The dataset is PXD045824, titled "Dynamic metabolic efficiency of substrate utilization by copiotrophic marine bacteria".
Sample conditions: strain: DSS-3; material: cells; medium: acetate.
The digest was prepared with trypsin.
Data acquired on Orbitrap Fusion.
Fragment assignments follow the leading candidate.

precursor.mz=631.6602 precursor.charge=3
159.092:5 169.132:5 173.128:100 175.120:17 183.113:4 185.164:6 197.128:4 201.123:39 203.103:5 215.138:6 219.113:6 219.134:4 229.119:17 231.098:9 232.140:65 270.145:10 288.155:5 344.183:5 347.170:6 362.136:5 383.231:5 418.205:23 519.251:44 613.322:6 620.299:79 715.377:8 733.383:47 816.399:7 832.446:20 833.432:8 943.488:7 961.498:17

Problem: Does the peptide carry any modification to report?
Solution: No.

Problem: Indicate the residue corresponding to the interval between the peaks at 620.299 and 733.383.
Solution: The residue mass of leucine or isoleucine (L/I) is 113.084, which matches the gap of 113.084.

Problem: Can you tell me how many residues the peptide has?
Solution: 18 amino acid residues.

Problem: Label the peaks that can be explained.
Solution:
ion	m/z
y1	175.120
y2	232.140
y3	347.170
y4	418.205
y5	519.251
y6	620.299
y7	733.383
y8	832.446
y9	961.498
b2	201.123
b3	288.155
y7-H2O	715.377
y9-H2O	943.488
b2-H2O	183.113
b3-H2O	270.145
b4-H2O	383.231
b6-H2O	613.322
a2	173.128
int. LT-H2O	197.128
int. TT	203.103
int. LT	215.138
int. VE	229.119
int. TE	231.098
int. LTE	344.183
int. TEM	362.136

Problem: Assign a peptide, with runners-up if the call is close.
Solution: SLSLTEMAVEVLTTADGR
Probability: 0.99

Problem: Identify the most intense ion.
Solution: m/z 173.128 is assigned as a2, that is, the first 2 residues (SL), charge 1+, minus CO.

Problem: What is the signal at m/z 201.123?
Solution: m/z 201.123 represents b2, namely the first 2 residues (SL), charge 1+.

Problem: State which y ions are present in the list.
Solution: y1, y2, y3, y4, y5, y6, y7, y8 and y9.

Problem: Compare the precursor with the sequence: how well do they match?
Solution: The calculated m/z comes out at 631.6593, for an error of +1.4 ppm.